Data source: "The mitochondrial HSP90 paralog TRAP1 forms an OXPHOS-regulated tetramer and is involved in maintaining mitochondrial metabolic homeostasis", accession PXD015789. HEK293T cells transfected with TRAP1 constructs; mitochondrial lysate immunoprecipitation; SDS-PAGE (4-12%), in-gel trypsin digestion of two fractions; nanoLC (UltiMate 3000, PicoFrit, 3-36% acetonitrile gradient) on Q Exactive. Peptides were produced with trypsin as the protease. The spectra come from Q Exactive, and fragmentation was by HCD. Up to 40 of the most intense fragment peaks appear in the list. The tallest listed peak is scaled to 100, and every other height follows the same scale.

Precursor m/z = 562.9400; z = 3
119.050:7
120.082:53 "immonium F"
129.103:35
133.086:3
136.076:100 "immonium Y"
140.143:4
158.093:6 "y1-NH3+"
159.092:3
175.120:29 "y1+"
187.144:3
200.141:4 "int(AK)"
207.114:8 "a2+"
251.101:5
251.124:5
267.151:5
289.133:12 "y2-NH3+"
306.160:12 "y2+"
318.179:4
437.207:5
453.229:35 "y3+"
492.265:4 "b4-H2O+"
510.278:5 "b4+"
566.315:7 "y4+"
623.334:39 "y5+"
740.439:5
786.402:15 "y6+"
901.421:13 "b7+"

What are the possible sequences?
YAKFFEDYGLFMR
Confidence in the match: 99%

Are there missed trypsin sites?
1 found, after K3.

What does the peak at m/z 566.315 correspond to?
m/z 566.315 is y4+: the last 4 residues (LFMR), charge 1+.